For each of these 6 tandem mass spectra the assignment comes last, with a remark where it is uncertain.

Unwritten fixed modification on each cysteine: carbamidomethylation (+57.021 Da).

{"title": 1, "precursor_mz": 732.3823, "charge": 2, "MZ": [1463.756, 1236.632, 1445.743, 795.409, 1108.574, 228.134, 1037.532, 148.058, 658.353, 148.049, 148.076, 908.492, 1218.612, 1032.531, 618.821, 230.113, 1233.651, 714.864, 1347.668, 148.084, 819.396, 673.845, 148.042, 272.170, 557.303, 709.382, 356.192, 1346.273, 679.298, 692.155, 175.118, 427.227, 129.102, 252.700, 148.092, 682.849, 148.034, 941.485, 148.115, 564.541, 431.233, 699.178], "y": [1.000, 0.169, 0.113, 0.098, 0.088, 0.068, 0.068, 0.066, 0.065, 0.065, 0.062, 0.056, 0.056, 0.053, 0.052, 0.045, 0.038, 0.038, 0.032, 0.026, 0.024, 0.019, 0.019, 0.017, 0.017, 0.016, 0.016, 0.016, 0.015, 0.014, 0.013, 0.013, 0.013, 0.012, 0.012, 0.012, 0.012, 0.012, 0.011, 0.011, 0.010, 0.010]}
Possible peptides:
#1 VQQAELHTGS[Formyl]LPR (prob. 0.85)
Explained intensity: 72%
Ion assignments:
mz,ion
175.12,y1
228.13,b2
272.17,y2
356.19,b3
427.23,b4
557.30,y5
618.82,y11++
658.35,y6
673.85,y12-H2O++
682.85,y12++
795.41,y7
908.49,y8
1037.53,y9
1108.57,y10
1218.61,y11-H2O
1236.63,y11
1347.67,y12-NH3
1463.76,prec

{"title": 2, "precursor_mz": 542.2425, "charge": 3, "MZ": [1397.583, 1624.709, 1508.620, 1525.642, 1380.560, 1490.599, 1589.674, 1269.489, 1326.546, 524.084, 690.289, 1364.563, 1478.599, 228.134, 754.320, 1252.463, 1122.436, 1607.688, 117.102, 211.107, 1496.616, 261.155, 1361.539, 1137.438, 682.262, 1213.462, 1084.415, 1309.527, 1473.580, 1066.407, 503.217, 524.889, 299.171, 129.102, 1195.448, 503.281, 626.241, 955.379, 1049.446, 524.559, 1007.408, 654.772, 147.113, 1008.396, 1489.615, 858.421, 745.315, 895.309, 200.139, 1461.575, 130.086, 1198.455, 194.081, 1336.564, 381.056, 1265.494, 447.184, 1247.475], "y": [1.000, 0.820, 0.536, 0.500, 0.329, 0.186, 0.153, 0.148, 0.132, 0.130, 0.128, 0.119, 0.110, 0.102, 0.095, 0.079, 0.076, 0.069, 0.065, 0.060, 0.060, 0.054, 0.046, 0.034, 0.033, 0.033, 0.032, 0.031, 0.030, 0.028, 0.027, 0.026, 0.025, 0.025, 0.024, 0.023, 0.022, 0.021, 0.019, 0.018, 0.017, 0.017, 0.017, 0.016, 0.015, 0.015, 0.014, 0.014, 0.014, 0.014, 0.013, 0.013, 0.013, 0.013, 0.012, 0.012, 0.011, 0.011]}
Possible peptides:
#1 VQALEEANNDLENK with a calcium ion in place of two protons (+37.947 Da); the site is not settled (prob. 0.90)
Ion assignments:
mz,ion
129.10,y1-H2O
130.09,y1-NH3
147.11,y1
200.14,a2
211.11,b2-NH3
228.13,b2
261.16,y2
299.17,b3
503.28,y4
654.77,y11-H2O++
754.32,y13-H2O++
1007.41,b9
1066.41,y9-H2O
1084.42,y9
1122.44,b10
1195.45,y10-H2O
1213.46,y10
1309.53,y11-NH3
1326.55,y11
1336.56,a12
1364.56,b12
1380.56,y12-NH3
1397.58,y12
1461.58,b13-NH3
1478.60,b13
1508.62,y13-NH3
1525.64,y13
1624.71,prec

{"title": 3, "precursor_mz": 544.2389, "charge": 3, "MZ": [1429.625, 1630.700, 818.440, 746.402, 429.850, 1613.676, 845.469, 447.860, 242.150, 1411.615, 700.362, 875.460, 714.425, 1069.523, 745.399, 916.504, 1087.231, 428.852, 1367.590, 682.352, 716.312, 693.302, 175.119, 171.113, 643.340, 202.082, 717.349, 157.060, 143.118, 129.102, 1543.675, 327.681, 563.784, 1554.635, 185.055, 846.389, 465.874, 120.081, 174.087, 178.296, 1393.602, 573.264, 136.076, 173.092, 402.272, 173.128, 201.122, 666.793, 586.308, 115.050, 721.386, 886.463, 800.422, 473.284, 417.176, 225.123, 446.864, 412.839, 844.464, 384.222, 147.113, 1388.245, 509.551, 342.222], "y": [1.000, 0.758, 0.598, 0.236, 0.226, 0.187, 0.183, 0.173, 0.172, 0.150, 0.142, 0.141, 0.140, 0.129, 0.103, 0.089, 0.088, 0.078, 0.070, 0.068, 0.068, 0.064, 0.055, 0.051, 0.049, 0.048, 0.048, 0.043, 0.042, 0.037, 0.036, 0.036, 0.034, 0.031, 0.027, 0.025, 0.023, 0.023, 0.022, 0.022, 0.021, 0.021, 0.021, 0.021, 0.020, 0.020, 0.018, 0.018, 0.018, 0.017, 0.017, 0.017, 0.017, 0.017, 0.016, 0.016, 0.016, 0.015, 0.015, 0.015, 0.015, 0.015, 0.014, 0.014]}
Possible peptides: unidentified

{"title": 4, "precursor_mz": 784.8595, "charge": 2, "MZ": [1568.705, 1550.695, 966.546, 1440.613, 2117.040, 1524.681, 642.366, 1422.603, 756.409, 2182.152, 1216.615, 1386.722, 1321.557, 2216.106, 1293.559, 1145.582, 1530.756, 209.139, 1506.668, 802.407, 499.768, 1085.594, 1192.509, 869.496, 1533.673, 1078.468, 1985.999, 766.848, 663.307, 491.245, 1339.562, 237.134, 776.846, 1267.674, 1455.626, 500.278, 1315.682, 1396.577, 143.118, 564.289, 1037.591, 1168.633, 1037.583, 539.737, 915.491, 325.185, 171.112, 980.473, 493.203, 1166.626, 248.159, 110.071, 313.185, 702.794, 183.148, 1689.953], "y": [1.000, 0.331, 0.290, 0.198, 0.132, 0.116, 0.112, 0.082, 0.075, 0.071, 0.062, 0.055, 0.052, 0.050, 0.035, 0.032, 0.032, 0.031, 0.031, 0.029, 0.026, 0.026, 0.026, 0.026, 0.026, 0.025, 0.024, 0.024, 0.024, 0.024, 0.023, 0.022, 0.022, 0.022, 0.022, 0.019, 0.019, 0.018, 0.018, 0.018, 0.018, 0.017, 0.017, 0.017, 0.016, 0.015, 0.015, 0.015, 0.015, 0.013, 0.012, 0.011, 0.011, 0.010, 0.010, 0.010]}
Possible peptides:
#1 IAQLEEQLDNETK with a calcium ion in place of two protons (+37.947 Da); the site is not settled (prob. 0.40)
Ion assignments:
mz,ion
248.16,y2
313.19,b3
491.25,y4
1078.47,b9
1192.51,b10
1293.56,a11
1321.56,b11
1422.60,b12
1455.63,y12
1568.71,prec

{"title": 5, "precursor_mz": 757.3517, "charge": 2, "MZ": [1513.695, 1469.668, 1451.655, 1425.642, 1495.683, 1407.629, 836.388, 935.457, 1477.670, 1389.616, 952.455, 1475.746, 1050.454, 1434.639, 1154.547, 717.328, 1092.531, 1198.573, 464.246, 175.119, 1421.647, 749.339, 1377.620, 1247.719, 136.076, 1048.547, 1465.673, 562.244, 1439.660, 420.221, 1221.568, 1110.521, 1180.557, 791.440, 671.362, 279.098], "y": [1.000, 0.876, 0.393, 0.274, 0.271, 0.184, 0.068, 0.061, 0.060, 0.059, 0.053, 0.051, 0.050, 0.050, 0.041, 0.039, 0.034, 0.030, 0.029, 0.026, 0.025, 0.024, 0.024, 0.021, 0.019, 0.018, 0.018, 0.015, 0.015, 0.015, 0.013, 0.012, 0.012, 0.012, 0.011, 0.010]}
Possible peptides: unidentified

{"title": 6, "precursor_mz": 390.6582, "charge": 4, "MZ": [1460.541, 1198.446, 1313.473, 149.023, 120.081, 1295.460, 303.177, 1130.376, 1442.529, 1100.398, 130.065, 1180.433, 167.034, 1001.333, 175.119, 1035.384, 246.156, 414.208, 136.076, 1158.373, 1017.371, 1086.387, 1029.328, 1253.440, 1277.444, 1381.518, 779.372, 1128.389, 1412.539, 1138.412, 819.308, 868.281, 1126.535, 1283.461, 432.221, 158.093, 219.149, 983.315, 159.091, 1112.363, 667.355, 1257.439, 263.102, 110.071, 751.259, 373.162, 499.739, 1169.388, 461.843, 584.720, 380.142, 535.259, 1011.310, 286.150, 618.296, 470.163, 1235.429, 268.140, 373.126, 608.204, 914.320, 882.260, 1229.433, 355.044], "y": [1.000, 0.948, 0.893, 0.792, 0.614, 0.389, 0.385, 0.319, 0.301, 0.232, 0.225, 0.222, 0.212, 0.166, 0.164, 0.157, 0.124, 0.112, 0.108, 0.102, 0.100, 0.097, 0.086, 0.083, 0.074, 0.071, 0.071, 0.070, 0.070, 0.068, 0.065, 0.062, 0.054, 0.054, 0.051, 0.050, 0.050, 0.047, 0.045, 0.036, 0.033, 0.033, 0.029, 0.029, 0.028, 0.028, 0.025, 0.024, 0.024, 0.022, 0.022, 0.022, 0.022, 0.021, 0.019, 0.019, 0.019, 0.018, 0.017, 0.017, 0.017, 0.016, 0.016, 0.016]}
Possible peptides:
#1 VFDYSEYWEGAR plus a calcium ion in place of two protons (+37.947 Da), site not determined (prob. 0.90)
Ion assignments:
mz,ion
120.08,immonium F
136.08,immonium Y
158.09,y1-NH3
159.09,immonium W
175.12,y1
219.15,a2
246.16,y2
263.10,FD internal
286.15,y3-NH3
303.18,y3
414.21,y4-H2O
432.22,y4
618.30,y5
1017.37,y8-H2O
1035.38,y8
1100.40,a8
1128.39,b8
1180.43,y9-H2O
1198.45,y9
1257.44,b9
1295.46,y10-H2O
1313.47,y10
1442.53,y11-H2O
1460.54,y11

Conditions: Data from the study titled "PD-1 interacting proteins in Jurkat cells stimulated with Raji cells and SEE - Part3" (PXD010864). Sample species: Homo sapiens. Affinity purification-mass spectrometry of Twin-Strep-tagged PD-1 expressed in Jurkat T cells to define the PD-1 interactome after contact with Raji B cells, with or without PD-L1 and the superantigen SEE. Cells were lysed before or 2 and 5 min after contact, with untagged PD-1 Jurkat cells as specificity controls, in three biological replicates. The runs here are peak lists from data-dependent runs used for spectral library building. Protein cleavage by trypsin. Acquisition instrument: Orbitrap Fusion Lumos. These are deconvoluted peaks, so an ion of higher charge, the precursor included, can appear at its 1+ m/z.